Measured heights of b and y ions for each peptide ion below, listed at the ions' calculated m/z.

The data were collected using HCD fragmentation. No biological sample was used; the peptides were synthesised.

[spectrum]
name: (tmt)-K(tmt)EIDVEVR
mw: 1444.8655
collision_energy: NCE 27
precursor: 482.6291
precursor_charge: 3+
| Peak m/z | RA (%) | annotation |
| ----- | ----- | ----- |
| 175.119 | 10 | y1 |
| 274.187 | 56 | y2 |
| 294.218 | 2 | b1++ |
| 358.739 | 7 | b2++ |
| 403.230 | 1 | y3 |
| 415.281 | 3 | b3++ |
| 472.794 | 39 | b4++ |
| 502.298 | 13 | y4 |
| 522.329 | 10 | b5++ |
| 586.850 | 100 | b6++ |
| 617.325 | 2 | y5 |
| 636.384 | 11 | b7++ |
| 730.409 | 2 | y6 |

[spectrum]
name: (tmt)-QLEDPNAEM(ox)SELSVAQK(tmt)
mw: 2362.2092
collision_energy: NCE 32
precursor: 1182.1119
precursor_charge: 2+
| Peak m/z | RA (%) | annotation |
| ----- | ----- | ----- |
| 358.229 | 29 | b1 |
| 376.276 | 19 | y1 |
| 471.313 | 13 | b2 |
| 504.334 | 14 | y2 |
| 575.371 | 26 | y3 |
| 600.355 | 20 | b3 |
| 674.440 | 10 | y4 |
| 715.382 | 100 | b4 |
| 761.472 | 16 | y5 |
| 812.435 | 1 | b5 |
| 874.556 | 9 | y6 |
| 926.478 | 8 | b6 |
| 997.515 | 7 | b7 |
| 1003.599 | 6 | y7 |
| 1090.631 | 8 | y8 |
| 1126.558 | 10 | b8 |
| 1237.666 | 1 | y9 |
| 1273.593 | 1 | b9 |
| 1366.708 | 1 | y10 |
| 1489.668 | 1 | b11 |
| 1648.841 | 5 | y13 |

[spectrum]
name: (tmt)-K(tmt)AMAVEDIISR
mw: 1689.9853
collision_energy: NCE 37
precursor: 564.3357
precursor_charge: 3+
| Peak m/z | RA (%) | annotation |
| ----- | ----- | ----- |
| 175.119 | 18 | y1 |
| 262.151 | 3 | y2 |
| 294.218 | 7 | b1++ |
| 329.736 | 10 | b2++ |
| 375.235 | 2 | y3 |
| 395.257 | 18 | b3++ |
| 430.775 | 17 | b4++ |
| 480.309 | 12 | b5++ |
| 488.319 | 32 | y4 |
| 544.831 | 9 | b6++ |
| 587.428 | 1 | b1 |
| 602.344 | 100 | b7++ |
| 603.346 | 15 | y5 |
| 658.886 | 21 | b8++ |
| 715.428 | 4 | b9++ |
| 732.389 | 9 | y6 |
| 758.944 | 5 | b10++ |
| 831.457 | 6 | y7 |
| 860.543 | 2 | b4 |
| 902.494 | 9 | y8 |
| 1033.535 | 4 | y9 |
| 1104.572 | 6 | y10 |
| 1203.681 | 3 | b7 |

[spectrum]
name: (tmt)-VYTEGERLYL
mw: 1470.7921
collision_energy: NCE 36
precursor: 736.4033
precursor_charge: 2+
| Peak m/z | RA (%) | annotation |
| ----- | ----- | ----- |
| 295.165 | 12 | y2 |
| 329.239 | 64 | b1 |
| 492.302 | 29 | b2 |
| 532.782 | 51 | b7++ |
| 564.350 | 21 | y4 |
| 593.350 | 34 | b3 |
| 670.856 | 16 | b9++ |
| 722.392 | 61 | b4 |
| 750.414 | 51 | y6 |
| 779.414 | 35 | b5 |
| 879.457 | 15 | y7 |
| 908.456 | 46 | b6 |
| 980.505 | 33 | y8 |
| 1143.568 | 100 | y9 |

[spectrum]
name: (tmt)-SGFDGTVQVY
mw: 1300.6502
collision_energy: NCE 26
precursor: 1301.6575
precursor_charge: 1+
| Peak m/z | RA (%) | annotation |
| ----- | ----- | ----- |
| 317.202 | 4 | b1 |
| 374.224 | 2 | b2 |
| 521.292 | 7 | b3 |
| 636.319 | 78 | b4 |
| 693.341 | 7 | b5 |
| 794.388 | 36 | b6 |
| 893.457 | 61 | b7 |
| 985.463 | 2 | y9 |
| 1021.515 | 92 | b8 |
| 1120.584 | 100 | b9 |

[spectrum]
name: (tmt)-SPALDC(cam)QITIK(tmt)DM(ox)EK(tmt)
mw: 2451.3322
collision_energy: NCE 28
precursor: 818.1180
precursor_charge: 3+
| Peak m/z | RA (%) | annotation |
| ----- | ----- | ----- |
| 317.202 | 100 | b1 |
| 713.403 | 50 | b5 |
| 901.000 | 100 | b12++ |
| 1068.576 | 50 | y14++ |

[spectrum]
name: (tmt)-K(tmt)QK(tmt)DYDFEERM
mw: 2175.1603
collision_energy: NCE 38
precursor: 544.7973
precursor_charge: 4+
| Peak m/z | RA (%) | annotation |
| ----- | ----- | ----- |
| 150.058 | 6 | y1 |
| 294.218 | 9 | b1++ |
| 306.159 | 15 | y2 |
| 358.247 | 10 | b2++ |
| 396.595 | 93 | b4+++ |
| 435.202 | 32 | y3 |
| 450.950 | 4 | b5+++ |
| 489.292 | 100 | b6+++ |
| 538.315 | 20 | b7+++ |
| 564.245 | 4 | y4 |
| 581.329 | 42 | b8+++ |
| 587.428 | 2 | b1 |
| 594.389 | 3 | b4++ |
| 624.343 | 25 | b9+++ |
| 711.313 | 28 | y5 |
| 731.348 | 2 | y9++ |
| 733.435 | 7 | b6++ |
| 795.377 | 3 | y10++ |
| 806.969 | 2 | b7++ |
| 826.340 | 4 | y6 |
| 871.490 | 3 | b8++ |
| 989.403 | 16 | y7 |
| 1104.430 | 3 | y8 |